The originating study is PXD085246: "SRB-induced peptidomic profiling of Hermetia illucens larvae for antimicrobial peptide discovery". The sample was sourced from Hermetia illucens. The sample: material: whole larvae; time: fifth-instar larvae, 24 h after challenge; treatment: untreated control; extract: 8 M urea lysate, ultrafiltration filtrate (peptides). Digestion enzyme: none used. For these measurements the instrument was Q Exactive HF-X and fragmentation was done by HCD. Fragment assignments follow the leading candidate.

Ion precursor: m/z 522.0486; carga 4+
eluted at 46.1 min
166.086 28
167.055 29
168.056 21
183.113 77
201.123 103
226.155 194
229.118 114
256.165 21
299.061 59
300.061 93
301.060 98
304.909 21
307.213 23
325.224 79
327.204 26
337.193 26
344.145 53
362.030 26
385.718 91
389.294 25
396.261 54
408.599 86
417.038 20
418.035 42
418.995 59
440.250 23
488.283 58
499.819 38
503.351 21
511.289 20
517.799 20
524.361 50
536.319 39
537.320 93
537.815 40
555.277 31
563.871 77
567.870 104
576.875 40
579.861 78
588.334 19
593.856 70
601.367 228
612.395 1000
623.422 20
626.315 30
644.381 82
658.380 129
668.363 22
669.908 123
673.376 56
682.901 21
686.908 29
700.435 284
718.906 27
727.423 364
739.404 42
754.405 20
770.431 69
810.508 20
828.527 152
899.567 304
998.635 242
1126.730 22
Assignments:
- y1, 166.086
- y5++, 337.193
- y6++, 385.718
- y4, 536.319
- b9++, 537.320
- b10++, 593.856
- b11++, 658.380
- y5, 673.376
- y6, 770.431
Candidates:
1) VRQLSRLGYLEPHRTLF - very likely, 90%
Molecular formula: C95H153N29O24 | Monoisotopic mass: 2084.1643 Da | Mass error: +0.5 ppm | Bonds covered: 6 of 16 | Measured neutral mass: 2084.165 Da | Order not fixed by the main ion series: V1-Y9, R14-L16
Another precursor seems to contribute: LDDPKVAKVLRLEA (3+), giving b2 229.118, b3 344.145, y4 488.283, y5 601.367, b6 668.363, y6 700.435, b7 739.404, y7 828.527, y8 899.567, y9 998.635, y10 1126.730